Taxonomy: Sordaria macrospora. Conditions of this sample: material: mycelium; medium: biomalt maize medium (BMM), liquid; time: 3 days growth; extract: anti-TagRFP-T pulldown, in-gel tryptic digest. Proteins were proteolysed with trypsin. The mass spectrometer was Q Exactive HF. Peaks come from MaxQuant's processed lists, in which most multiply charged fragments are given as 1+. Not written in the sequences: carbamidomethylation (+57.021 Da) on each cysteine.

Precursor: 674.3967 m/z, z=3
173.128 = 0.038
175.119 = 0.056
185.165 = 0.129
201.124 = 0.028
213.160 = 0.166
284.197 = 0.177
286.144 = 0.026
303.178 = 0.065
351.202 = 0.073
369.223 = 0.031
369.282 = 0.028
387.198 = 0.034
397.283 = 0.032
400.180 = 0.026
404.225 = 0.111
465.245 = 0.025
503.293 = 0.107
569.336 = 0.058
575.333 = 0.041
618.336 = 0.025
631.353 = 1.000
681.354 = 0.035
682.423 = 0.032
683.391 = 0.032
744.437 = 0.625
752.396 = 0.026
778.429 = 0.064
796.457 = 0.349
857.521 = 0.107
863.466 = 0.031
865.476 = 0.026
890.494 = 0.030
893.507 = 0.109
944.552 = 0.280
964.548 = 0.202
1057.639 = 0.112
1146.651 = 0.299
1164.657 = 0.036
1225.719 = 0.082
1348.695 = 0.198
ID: VLALN(deam)GINPALSLIGAVTGAR (prob. 95%)
Mods: deamidation on N5 | Theoretical neutral mass: 2020.1681 Da | Precursor error: +0.1 ppm | Explained intensity: 84% | Cleavages seen: 14 of 20 | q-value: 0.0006 | Protein: Major facilitator superfamily (MFS) profile domain-containing protein (SMACR_01490, A0A8S8ZEV6) | Order not shown by the fragments: V1-L2, N5-N8, G15-A16, G19-A20
Fragment matches:
  175.119 y1 +R
  303.178 y3 +GA
  404.225 y4 +T
  503.293 y5 +V
  631.353 y7 +GA
  744.437 y8 +I
  857.521 y9 +L
  944.552 y10 +S
  1057.639 y11 +L
  1225.719 y13 +PA
  213.160 b2 +VL
  284.197 b3 +A
  397.283 b4 +L
  796.457 b8
  893.507 b9 +P
  964.548 b10 +A
  1164.657 b12 +LS
  387.198 y4-NH3
  1146.651 b12-H2O
  185.165 a2
  173.128 int. LS-CO
  201.124 int. LS
  400.180 int. N(deam)GIN